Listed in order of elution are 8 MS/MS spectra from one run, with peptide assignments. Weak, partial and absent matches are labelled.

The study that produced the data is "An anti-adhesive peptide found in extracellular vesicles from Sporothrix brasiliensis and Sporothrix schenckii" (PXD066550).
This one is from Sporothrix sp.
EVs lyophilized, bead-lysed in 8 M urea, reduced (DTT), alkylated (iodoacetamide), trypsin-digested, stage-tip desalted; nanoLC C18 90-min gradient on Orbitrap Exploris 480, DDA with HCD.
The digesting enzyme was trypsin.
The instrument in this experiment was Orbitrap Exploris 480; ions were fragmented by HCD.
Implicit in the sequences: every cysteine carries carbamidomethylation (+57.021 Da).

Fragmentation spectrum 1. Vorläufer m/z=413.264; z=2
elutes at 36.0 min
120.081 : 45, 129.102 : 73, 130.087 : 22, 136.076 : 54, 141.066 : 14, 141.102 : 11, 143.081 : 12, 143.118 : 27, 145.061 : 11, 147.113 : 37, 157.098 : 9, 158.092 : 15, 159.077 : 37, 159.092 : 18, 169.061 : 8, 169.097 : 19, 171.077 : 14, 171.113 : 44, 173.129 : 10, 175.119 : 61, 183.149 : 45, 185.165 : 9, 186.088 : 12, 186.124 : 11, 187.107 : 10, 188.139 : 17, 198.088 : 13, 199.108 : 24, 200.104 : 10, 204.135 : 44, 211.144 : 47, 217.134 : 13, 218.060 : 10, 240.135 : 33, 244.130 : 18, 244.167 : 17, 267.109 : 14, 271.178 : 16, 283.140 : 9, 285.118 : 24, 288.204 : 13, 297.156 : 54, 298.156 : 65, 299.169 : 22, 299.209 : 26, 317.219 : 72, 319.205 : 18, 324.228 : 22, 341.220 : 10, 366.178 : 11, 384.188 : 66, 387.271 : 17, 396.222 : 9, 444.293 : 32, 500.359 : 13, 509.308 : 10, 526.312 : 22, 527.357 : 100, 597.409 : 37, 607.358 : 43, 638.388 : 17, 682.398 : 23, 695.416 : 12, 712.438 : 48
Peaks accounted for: y1 +K (147.113); y2 +G (204.135); y3 +L (317.219); y5 +PI (527.357); y7 +GQ (712.438); b2 +LG (171.113); b3 +Q (299.169); b4 +P (396.222); b5 +I (509.308); y1-H2O (129.102); y1-NH3 (130.087); y2-H2O (186.124); y2-NH3 (187.107); y3-H2O (299.209); y6-NH3 (638.388); y7-NH3 (695.416); a2 (143.118); a3 (271.178); internal-GQP (283.140); internal-PIL (324.228)
Assignment: LGQPILGK
Assignment confidence: 95%
Calculated mass: 824.5120 Da | Explained intensity: 37% | Measured neutral mass: 824.513 Da

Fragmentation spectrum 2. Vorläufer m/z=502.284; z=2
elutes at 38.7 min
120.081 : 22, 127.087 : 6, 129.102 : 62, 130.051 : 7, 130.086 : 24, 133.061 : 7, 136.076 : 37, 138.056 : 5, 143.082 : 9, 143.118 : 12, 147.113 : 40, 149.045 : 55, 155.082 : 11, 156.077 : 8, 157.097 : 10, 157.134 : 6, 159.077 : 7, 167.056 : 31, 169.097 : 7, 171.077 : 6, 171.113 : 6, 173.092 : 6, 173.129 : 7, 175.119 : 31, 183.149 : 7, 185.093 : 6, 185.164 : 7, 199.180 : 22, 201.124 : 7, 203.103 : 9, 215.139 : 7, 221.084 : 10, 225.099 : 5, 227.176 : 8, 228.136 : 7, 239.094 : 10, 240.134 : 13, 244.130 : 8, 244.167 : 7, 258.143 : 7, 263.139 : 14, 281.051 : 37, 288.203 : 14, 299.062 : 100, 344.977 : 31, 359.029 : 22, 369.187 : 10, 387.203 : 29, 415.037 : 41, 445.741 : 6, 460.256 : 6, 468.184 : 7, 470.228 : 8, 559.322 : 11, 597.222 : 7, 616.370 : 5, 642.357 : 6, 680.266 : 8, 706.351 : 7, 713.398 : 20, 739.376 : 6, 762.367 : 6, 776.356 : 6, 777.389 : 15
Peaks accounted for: y1 +R (175.119); y2 +L (288.203); y5 +EAA (559.322); y6 +M(ox) (706.351); y7 +A (777.389); y8^2 +L (445.741); b2 +IL (227.176); y6-CH4SO (642.357); y7-CH4SO (713.398); a2 (199.180)
Assignment: ILAM(ox)EAALR
Assignment confidence: 85%
Calculated mass: 1002.5532 Da | Explained intensity: 14% | Measured neutral mass: 1002.553 Da

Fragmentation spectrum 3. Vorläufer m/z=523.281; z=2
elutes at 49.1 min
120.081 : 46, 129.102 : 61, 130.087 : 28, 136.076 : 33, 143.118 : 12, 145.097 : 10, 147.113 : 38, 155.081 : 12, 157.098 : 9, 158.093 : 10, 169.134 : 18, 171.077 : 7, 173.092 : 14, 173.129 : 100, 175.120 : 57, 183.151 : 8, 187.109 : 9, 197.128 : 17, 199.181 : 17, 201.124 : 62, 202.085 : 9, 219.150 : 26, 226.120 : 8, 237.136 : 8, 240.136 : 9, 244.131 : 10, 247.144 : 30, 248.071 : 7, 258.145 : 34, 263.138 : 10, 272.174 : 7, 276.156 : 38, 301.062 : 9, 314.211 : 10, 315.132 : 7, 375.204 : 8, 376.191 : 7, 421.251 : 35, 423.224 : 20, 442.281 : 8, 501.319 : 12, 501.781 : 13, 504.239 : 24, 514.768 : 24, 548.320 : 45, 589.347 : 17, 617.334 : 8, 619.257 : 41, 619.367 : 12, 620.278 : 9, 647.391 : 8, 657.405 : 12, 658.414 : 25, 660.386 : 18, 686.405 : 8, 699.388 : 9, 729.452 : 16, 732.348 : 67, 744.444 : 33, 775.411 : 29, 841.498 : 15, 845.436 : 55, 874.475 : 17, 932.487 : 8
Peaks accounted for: y1 +R (175.120); y3 +AE (375.204); y5 +EL (617.334); y6 +D (732.348); y7 +L (845.436); y7^2 (423.224); y8 +S (932.487); b2 +LS (201.124); b3 +L (314.211); y1-NH3 (158.093); a2 (173.129); parent-NH3^2 (514.768)
Assignment: LSLDELAER
Assignment confidence: 60%
Measured neutral mass: 1044.547 Da

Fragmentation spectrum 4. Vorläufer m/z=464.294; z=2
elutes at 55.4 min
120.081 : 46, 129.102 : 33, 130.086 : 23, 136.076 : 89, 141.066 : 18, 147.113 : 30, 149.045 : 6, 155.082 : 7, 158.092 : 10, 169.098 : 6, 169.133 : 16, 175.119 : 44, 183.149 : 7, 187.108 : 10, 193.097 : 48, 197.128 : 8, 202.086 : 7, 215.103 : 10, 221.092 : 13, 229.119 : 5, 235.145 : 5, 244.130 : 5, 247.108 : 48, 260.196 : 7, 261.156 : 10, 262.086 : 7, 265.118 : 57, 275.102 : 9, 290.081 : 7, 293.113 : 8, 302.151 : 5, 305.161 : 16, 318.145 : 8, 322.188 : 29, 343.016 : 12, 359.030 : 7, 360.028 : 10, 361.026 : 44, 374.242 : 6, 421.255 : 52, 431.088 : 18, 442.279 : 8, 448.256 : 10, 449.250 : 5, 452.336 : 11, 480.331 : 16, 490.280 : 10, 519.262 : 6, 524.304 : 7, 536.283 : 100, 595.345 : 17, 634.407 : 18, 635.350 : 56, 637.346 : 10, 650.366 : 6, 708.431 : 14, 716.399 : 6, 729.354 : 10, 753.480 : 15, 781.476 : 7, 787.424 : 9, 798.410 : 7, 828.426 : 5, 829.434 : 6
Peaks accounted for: y1 +R (175.119); y2 +F (322.188); y4 +PA (490.280); b7 (753.480); y1-NH3 (158.092); y2-NH3 (305.161); immonium F (120.081)
Assignment: KVLPPAFR
Assignment confidence: 25%
Measured neutral mass: 926.573 Da
Likely co-fragmented peptide: EYVDVFR, 2+, precursor 464.23. Ions: b2 (293.113); y3 (421.255); y4 (536.283); y5 (635.350); y6 (798.410)

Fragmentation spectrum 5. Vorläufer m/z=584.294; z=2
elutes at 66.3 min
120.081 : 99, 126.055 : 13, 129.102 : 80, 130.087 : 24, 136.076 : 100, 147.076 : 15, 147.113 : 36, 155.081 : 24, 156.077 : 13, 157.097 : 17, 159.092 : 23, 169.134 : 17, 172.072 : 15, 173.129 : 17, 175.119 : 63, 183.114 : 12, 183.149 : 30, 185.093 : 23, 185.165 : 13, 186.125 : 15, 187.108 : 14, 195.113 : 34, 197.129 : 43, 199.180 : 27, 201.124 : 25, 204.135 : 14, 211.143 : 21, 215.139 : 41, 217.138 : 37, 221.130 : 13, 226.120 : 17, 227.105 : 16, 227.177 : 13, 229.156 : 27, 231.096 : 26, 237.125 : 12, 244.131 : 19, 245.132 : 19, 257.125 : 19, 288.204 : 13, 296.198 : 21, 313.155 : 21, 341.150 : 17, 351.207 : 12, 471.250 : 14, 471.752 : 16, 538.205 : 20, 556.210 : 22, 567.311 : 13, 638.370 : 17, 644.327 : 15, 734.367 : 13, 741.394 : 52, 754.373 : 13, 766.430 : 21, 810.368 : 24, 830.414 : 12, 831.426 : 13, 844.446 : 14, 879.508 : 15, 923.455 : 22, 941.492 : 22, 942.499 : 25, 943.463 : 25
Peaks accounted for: none
Assignment: no reliable match
Measured neutral mass: 1166.573 Da

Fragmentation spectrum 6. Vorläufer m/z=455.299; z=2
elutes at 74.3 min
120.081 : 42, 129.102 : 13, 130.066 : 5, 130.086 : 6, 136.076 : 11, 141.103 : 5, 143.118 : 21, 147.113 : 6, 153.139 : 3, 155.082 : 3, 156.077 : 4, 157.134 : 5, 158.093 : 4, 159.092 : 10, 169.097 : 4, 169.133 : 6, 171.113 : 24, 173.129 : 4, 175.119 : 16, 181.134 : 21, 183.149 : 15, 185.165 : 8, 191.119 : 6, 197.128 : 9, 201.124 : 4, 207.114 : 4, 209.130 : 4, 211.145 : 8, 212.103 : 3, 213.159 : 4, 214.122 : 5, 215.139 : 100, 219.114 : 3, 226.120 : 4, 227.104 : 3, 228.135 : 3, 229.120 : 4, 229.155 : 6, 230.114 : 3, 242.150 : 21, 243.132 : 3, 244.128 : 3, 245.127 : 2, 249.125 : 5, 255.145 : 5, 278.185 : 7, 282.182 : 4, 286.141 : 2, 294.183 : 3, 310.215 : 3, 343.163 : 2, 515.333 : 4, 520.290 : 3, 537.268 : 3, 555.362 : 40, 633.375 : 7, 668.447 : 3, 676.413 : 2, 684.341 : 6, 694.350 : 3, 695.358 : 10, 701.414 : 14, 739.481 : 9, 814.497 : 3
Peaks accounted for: y1 +R (175.119); y5 (555.362); y5^2 (278.185); y6 +L (668.447); y7 +A (739.481); b2 +VA (171.113); b3 +A (242.150); y1-NH3 (158.093); y2-NH3 (255.145); a2 (143.118)
Assignment: VAALLGLPR
Assignment confidence: 50%
Measured neutral mass: 908.583 Da

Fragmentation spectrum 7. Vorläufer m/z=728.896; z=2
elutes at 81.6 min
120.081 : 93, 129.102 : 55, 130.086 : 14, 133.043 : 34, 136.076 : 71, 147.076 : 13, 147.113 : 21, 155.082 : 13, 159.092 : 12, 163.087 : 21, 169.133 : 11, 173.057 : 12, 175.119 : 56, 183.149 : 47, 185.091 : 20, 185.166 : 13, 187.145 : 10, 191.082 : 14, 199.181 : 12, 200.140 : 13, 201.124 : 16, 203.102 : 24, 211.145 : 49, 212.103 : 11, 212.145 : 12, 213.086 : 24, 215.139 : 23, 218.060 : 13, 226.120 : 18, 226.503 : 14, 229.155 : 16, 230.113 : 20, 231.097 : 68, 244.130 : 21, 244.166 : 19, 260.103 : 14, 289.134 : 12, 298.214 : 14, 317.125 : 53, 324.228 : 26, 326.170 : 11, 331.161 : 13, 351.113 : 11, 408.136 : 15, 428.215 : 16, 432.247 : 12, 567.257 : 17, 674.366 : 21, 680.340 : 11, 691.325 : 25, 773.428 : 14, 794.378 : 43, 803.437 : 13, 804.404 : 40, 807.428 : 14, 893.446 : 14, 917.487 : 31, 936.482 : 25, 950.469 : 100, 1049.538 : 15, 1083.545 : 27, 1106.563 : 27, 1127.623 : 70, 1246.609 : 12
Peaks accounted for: y1 +R (175.119); y5 (691.325); y6 +L (804.404); y7 +I (917.487); y9 +PL (1127.623); b2 +TE (231.097); b2-H2O (213.086); a2 (203.102); internal-PLI (324.228); internal-EVP (326.170); immonium C(cam) (133.043)
Assignment: TEVPLILICNER
Assignment confidence: 95%
Calculated mass: 1455.7756 Da | Explained intensity: 25% | Measured neutral mass: 1455.777 Da

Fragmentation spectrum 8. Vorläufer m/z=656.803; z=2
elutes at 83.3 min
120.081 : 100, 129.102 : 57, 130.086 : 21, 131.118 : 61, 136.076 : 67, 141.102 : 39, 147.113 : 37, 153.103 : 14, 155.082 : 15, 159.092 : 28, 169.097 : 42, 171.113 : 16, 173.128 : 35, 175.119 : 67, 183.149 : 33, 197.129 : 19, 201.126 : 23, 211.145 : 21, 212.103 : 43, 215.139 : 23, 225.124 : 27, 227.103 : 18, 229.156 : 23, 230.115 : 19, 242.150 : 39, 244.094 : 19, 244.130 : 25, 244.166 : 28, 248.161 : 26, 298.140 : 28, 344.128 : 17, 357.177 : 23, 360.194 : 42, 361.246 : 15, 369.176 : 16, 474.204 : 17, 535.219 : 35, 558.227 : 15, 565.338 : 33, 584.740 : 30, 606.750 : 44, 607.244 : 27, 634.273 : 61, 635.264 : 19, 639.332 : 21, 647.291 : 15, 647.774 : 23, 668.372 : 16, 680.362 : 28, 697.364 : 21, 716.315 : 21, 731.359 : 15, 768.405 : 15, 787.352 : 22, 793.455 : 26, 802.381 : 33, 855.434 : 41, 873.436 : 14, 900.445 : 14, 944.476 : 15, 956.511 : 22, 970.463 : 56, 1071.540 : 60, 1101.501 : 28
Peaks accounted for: y1 +R (175.119); y5 (697.364); y6 +A (768.405); y7 +S (855.434); y8 +D (970.463); y9 +M (1101.501); b3 +GGP (212.103); immonium F (120.081)
Assignment: GGPMDSAFLFDR
Assignment confidence: 95%
Calculated mass: 1311.5918 Da | Explained intensity: 19% | Measured neutral mass: 1311.591 Da